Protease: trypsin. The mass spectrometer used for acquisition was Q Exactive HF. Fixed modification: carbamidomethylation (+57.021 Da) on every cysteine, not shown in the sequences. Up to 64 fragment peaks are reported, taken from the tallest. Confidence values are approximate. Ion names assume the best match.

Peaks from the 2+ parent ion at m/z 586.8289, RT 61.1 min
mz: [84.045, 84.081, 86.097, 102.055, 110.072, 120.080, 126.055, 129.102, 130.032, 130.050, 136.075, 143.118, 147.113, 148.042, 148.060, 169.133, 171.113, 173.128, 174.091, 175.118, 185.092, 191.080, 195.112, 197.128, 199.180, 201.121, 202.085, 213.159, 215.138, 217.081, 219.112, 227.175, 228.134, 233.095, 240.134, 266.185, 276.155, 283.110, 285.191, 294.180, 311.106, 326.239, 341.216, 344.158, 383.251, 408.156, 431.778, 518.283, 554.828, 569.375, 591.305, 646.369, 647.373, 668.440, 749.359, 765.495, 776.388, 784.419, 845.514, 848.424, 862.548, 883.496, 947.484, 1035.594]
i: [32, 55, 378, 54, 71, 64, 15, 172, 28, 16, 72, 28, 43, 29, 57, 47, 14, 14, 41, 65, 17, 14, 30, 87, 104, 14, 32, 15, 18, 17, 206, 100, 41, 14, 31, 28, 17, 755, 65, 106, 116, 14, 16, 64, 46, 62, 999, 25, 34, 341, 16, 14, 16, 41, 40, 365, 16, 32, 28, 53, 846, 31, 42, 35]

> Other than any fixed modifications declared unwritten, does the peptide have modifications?
Yes (oxidation on M1).

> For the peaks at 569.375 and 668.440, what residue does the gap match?
The residue matching the gap of 99.065 is valine (V), residue mass 99.068.

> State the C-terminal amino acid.
Arginine (R).

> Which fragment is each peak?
{"175.118": "y1 +R", "569.375": "y5", "285.191": "y5^2", "668.440": "y6 +V", "765.495": "y7 +P", "383.251": "y7^2", "862.548": "y8 +P", "431.778": "y8^2", "311.106": "b2 +M(ox)Y", "408.156": "b3 +P", "845.514": "y8-NH3", "344.158": "b3-CH4SO", "283.110": "a2", "554.828": "p-CH4SO^2", "169.133": "int. PV-CO", "195.112": "int. PP", "197.128": "int. PV", "199.180": "int. II-CO", "227.175": "int. II", "294.180": "int. PPV", "86.097": "immonium L/I", "136.075": "immonium Y"}

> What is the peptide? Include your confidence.
M(ox)YPPVPIIAR, probability 0.99